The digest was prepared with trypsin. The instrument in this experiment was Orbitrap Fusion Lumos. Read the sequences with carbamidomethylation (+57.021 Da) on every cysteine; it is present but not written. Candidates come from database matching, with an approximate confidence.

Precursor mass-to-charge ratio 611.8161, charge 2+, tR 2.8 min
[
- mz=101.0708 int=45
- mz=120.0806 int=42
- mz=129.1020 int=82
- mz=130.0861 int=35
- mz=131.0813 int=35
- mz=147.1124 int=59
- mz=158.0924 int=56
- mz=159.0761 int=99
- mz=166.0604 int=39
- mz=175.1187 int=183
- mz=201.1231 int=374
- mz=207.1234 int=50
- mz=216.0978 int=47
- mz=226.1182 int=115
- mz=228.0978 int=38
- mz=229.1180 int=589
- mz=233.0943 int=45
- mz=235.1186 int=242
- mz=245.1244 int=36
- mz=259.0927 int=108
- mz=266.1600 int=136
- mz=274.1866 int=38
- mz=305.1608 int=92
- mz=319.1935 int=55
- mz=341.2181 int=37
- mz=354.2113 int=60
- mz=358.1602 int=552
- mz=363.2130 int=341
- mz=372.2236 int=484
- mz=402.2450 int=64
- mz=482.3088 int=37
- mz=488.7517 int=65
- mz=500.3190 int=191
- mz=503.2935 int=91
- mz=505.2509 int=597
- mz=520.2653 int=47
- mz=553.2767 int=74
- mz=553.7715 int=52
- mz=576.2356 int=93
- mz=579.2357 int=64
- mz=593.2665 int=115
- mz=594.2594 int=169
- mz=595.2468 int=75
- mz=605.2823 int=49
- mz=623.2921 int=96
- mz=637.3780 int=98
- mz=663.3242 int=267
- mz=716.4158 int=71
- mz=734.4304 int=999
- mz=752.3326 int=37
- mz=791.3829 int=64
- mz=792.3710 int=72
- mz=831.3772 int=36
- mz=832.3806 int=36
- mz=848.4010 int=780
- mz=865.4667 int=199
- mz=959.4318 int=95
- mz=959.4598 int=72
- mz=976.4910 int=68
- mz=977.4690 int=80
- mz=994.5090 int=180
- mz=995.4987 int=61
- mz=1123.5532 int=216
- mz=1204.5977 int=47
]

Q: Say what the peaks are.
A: {"imm(Q)": 101.0708, "y1-H2O": 129.1020, "y1-NH3": 130.0861, "y1": 147.1124, "a2": 201.1231, "internal-PH-CO": 207.1234, "internal-PQ": 226.1182, "b2": 229.1180, "internal-PH": 235.1186, "internal-EE": 259.0927, "internal-HK": 266.1600, "y5²⁺": 319.1935, "y3-H2O": 354.2113, "b3": 358.1602, "internal-PHK": 363.2130, "y3": 372.2236, "y4-H2O": 482.3088, "y8-H2O²⁺": 488.7517, "y4": 500.3190, "y9-H2O²⁺": 553.2767, "y9-NH3²⁺": 553.7715, "y5": 637.3780, "y6": 734.4304, "y7": 865.4667, "y8": 994.5090, "y9": 1123.5532}

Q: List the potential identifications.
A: VEEMPHKPQK - 99%

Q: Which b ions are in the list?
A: b2 and b3.

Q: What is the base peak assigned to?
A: The annotation at m/z 734.4304 is y6, which stands for the last 6 residues (PHKPQK), charge 1+.

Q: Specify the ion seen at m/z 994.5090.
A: Peak at m/z 994.5090, assigned y8: the last 8 residues (EMPHKPQK), charge 1+.